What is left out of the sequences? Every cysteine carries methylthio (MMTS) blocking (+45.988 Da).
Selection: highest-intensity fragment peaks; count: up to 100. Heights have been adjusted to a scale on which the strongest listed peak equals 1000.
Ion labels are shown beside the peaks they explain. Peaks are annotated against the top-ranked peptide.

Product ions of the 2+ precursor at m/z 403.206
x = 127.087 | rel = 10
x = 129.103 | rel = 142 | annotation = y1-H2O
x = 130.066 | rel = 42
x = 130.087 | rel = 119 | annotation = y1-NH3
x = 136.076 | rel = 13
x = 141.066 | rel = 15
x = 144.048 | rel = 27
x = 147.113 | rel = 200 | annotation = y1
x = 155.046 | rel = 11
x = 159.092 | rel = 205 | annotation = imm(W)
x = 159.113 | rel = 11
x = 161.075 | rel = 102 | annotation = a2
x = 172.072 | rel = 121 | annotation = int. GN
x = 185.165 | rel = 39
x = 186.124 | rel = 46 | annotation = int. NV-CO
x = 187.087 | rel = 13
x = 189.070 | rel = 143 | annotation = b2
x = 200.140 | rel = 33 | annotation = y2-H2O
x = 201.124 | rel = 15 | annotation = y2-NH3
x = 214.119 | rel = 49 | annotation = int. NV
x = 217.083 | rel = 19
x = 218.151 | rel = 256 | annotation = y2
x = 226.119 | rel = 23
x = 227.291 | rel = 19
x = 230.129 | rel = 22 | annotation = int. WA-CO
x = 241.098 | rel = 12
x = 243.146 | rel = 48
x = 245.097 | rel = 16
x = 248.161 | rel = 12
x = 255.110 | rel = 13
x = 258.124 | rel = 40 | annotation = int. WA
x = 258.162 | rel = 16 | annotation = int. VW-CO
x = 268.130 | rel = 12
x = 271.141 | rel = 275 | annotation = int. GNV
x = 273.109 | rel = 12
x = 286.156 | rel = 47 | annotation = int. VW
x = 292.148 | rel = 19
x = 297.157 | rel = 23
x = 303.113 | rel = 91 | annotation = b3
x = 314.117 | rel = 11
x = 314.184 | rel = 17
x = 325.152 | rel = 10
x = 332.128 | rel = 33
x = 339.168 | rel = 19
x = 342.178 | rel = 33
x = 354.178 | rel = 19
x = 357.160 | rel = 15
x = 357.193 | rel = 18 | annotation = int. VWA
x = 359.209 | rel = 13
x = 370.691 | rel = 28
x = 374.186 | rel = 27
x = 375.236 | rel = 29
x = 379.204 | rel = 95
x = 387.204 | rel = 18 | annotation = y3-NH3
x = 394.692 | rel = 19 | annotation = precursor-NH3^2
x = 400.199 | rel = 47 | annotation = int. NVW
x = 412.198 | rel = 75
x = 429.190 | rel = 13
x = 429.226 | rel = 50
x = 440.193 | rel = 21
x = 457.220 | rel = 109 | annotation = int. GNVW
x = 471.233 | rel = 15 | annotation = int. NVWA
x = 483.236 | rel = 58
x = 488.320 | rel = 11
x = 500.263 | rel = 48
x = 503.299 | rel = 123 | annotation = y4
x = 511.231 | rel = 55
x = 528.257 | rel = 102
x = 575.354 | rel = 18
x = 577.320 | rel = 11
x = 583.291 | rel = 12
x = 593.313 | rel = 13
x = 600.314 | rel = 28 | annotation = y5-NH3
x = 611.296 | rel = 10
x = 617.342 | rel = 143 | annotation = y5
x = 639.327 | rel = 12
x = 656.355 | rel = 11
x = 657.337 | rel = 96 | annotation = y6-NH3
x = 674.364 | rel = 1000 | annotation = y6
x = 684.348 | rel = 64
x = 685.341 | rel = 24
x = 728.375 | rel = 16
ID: MGNVWAK
Estimated probability: 99%
Modified residues: none
Chemical formula: C36H56N10O9S
Bonds covered: 5 of 6
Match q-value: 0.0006
Organism: Arabidopsis thaliana
Order not shown by the fragments: V4-W5

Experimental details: The biological source of the sample is Arabidopsis thaliana. Sample conditions: strain: Col-0; material: seedlings, 7-day-old; extract: streptavidin pull-down of biotinylated proteins, on-bead trypsin digest. Digestion of the proteins employed trypsin. Instrument: Orbitrap Exploris 480; fragmentation: HCD.